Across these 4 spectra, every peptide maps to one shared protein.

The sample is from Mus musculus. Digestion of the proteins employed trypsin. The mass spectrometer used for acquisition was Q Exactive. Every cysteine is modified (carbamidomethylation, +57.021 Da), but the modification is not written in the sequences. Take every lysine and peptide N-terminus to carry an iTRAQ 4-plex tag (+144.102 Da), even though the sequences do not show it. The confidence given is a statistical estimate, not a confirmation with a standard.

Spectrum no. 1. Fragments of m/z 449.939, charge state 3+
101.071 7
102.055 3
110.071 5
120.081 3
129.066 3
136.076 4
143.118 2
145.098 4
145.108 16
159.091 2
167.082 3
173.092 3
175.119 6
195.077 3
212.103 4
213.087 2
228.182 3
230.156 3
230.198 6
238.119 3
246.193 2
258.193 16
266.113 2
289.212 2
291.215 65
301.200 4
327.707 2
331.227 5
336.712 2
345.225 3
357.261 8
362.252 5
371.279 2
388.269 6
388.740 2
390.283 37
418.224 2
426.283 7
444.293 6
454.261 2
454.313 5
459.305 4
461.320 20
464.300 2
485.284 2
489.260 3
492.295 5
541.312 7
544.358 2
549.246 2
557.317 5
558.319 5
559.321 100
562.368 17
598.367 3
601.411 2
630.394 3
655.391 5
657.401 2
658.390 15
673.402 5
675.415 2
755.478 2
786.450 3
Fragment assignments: y1 291.215, y2 390.283, y3 461.320, y4 562.368, b1 258.193, b2 357.261, b3 444.293, b4 559.321, b5 658.390, b6 786.450, y4-H2O 544.358, y5-NH3 673.402, y5-H2O 2+ 336.712, b3-H2O 426.283, b4-H2O 541.312, a1 230.198, a5 630.394, internal TA-CO 145.098, internal TA 173.092, immonium Q 101.071, whole tag 145.108
Proposed peptide: LVSDVQTAVK (confidence 0.99)

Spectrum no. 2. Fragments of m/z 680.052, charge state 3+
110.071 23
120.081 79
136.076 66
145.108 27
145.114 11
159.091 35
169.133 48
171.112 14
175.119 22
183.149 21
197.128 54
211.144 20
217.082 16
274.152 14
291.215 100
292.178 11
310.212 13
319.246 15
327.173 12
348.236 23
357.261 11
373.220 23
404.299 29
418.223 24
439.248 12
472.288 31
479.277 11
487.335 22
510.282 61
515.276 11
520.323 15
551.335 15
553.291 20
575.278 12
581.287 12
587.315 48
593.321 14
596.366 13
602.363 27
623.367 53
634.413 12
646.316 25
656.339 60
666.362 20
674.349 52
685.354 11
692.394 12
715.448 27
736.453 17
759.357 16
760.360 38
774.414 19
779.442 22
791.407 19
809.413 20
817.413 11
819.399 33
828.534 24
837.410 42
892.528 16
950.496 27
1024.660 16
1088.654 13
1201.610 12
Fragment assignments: y1 291.215, y2 404.299, y3 551.335, y4 666.362, y5 779.442, y6 892.528, y8 1088.654, b1 274.152, b2 373.220, b3 472.288, b4 587.315, b5 674.349, b6 837.410, b7 950.496, y3-CH4SO 487.335, y4-CH4SO 602.363, y5-CH4SO 715.448, y6-CH4SO 828.534, b5-H2O 656.339, b6-H2O 819.399, a6 809.413, internal LPV 310.212, internal PVILDM[+15.9949] 685.354, immonium Y 136.076, whole tag 145.108
Proposed peptide: EVVDSYLPVILDM[+15.9949]IK (confidence 0.99)

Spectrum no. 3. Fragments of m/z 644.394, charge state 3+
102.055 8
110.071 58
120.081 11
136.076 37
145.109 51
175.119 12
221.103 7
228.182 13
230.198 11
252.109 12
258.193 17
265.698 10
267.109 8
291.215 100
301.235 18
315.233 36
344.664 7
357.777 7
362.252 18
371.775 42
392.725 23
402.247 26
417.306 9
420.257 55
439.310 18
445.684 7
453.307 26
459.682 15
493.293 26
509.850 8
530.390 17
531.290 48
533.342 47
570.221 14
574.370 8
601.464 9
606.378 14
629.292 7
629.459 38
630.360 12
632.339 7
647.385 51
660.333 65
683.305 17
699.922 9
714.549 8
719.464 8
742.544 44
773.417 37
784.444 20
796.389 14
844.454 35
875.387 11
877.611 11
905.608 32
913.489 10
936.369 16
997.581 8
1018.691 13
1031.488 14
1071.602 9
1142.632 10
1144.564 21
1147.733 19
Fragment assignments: y1 291.215, y2 420.257, y3 533.342, y4 647.385, y5 784.444, y5 2+ 392.725, y6 913.489, b1 417.306, b2 530.390, b2 2+ 265.698, b3 629.459, b3 2+ 315.233, b4 742.544, b4 2+ 371.775, b5 905.608, b5 2+ 453.307, b6 1018.691, b6 2+ 509.850, b7 1147.733, b7 2+ 574.370, b9 2+ 699.922, y2-H2O 402.247, y4-NH3 630.360, a3 601.464, a4 714.549, a5 877.611, internal HN 252.109, internal EH 267.109, immonium E 102.055, immonium H 110.071, immonium Y 136.076, whole tag 145.109
Proposed peptide: KLVLYLEHNLEK (confidence 0.99)

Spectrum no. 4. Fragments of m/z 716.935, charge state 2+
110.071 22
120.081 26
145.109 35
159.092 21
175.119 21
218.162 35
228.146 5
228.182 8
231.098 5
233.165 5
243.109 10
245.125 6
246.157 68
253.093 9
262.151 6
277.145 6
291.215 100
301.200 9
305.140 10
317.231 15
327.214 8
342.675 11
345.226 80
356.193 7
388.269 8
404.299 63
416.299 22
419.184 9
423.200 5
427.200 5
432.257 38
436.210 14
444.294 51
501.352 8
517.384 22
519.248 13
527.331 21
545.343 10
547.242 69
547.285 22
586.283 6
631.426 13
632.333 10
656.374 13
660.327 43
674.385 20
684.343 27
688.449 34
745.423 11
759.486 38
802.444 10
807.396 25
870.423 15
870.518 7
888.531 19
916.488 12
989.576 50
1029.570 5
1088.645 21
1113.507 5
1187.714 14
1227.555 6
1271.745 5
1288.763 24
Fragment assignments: y1 291.215, y2 404.299, y3 517.384, y4 631.426, y5 688.449, y6 759.486, y7 888.531, y8 989.576, y9 1088.645, y10 1187.714, b1 246.157, b2 345.226, b3 444.294, b4 545.343, b5 674.385, b6 745.423, b7 802.444, b8 916.488, b9 1029.570, y7-H2O 870.518, b2-H2O 327.214, b4-H2O 527.331, b5-H2O 656.374, a1 218.162, a2 317.231, a3 416.299, internal TE 231.098, internal AGN 243.109, internal AGNL 356.193, whole tag 145.109
Proposed peptide: TVVTEAGNLLK (confidence 0.99)

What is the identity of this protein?
Prosaposin (Psap, Q61207).

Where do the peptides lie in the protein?
TVVTEAGNLLK (68-78), EVVDSYLPVILDMIK (108-122), LVSDVQTAVK (203-212), KLVLYLEHNLEK (447-458).

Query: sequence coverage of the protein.
They cover 48 of 557 residues (9%).